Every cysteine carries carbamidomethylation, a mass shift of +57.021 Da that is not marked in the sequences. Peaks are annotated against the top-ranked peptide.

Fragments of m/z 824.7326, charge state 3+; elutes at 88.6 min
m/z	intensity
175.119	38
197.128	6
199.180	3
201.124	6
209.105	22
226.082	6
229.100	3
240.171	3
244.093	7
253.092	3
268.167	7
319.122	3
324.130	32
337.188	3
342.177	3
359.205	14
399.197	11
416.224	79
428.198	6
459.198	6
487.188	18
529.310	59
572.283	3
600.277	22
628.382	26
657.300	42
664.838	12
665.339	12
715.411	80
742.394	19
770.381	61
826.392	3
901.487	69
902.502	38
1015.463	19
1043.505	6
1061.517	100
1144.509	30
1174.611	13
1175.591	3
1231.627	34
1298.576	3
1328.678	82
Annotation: y1 +R = 175.119, y3 +PS = 359.205, y4 +G = 416.224, y5 +L = 529.310, y6 +V = 628.382, y7 +S = 715.411, y8 +W = 901.487, y9 +C = 1061.517, y10 +I = 1174.611, y11 +G = 1231.627, y12 +P = 1328.678, y12^2 = 664.838, b2 +AH = 209.105, b3 +D = 324.130, b4 +Y = 487.188, b5 +L = 600.277, b6 +G = 657.300, b7 +L = 770.381, b9 +MN = 1015.463, b10 +E = 1144.509, b12 +PG = 1298.576, y3-17 = 342.177, y4-17 = 399.197, y9-18 = 1043.505, a4 = 459.198, a5 = 572.283, internal-NE-18 = 226.082, internal-NE = 244.093, internal-HD = 253.092, internal-PGI = 268.167, internal-PGIC = 428.198, y12^2+i = 665.339
Top candidate: AHDYLGLMNEPGICWSVLGPSR
Posterior probability: 99%
Competing matches: none close
Mods: only the fixed ones; Monoisotopic mass: 2471.1726 Da; Error: +1.4 ppm; Share of listed intensity explained: 91%; Backbone bonds with an ion: 18 of 21; Neutral mass: 2471.176 Da; Stretches of unproven order: A1-H2, M8-N9, P20-S21

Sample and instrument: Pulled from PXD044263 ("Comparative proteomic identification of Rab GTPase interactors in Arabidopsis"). This one is from Arabidopsis thaliana. The sample: strain: Col-0; material: roots; treatment: naphthyl acetic acid; dose: 5 µM; time: 3 days after treatment (17 days growth); medium: 0.3x Murashige and Skoog, 1% sucrose, liquid; extract: anti-GFP co-immunoprecipitation of crosslinked microsomes. Digestion of the proteins employed trypsin. Run on Q Exactive.